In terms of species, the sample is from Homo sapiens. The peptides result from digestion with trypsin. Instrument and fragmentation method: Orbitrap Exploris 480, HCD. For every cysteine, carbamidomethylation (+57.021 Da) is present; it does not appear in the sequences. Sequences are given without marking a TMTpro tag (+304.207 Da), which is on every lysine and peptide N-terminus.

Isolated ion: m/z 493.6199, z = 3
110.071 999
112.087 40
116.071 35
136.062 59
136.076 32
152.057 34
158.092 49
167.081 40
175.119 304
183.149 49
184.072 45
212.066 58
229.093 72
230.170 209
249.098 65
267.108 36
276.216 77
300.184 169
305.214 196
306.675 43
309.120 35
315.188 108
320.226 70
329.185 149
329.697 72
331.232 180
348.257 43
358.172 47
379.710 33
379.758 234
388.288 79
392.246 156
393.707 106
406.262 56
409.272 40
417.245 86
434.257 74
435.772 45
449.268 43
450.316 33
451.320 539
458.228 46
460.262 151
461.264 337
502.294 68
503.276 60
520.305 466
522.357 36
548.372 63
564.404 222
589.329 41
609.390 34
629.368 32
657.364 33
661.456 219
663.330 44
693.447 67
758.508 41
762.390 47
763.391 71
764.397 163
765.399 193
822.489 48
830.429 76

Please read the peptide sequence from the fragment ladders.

The precursor at m/z 493.6199 with charge 3+ has a neutral mass of 1477.838 Da.

From the C-terminus, the y series, with water plus one proton (19.018) as its origin:
y1 451.320: +432.302 = K(+304.21)
y2 564.404: +113.084 = L/I
y3 693.447: +129.043 = E
y4 822.489: +129.042 = E
From the last y ion up to MH+: 656.36 = an unread stretch

The b series goes from the N-terminus, and its starting value is a proton (1.007):
b1 392.246: +391.239 = S with the terminal +304.21
b2 520.305: +128.059 = Q
b3 657.364: +137.059 = H

The matching sequence is SQHEELK, which has a calculated mass of 1477.839 Da. The masses do not tell L from I, so that choice is not read from the ladders.

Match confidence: firm, 99%
Identified fragments: immonium H (110.07), y1 (451.32), b2 (520.31), y2 (564.40), whole tag (305.21), b1 (392.25), b3 2+ (329.19), b4 2+ (393.71), b2-H2O (502.29), y3 (693.45), internal-HE-H2O (249.10), b2-NH3 (503.28), y4 (822.49), b5 2+ (458.23), internal-HE (267.11), b3 (657.36), a3 (629.37)